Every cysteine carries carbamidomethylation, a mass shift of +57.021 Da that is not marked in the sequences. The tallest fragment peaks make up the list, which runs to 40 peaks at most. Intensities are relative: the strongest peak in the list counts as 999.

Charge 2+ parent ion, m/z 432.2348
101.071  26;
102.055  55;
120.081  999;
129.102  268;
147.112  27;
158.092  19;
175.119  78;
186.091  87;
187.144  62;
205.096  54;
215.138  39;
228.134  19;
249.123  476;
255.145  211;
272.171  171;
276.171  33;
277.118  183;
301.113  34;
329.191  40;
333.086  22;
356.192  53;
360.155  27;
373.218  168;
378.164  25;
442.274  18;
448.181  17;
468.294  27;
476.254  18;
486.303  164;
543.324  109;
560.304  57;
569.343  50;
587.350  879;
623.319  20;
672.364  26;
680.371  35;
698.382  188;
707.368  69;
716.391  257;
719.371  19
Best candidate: FETLTPR
How sure: 0.99
PTMs: none; Explained intensity: 81%; Bond coverage: 6 of 6; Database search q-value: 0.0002; Measured neutral mass: 862.455 Da; Stretches of unproven order: none
Peaks accounted for:
102.06 → Imm-E
120.08 → Imm-F
158.09 → y1-NH3
175.12 → y1
187.14 → int(TL-CO)
215.14 → int(TL)
249.12 → a2
255.15 → y2-NH3
272.17 → y2
277.12 → b2
356.19 → y3-NH3
360.16 → b3-H2O
373.22 → y3
378.16 → b3
468.29 → y4-H2O
486.30 → y4
569.34 → y5-H2O
587.35 → y5
698.38 → y6-H2O
716.39 → y6

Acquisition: Protein cleavage by trypsin. Source instrument: Orbitrap Fusion Lumos.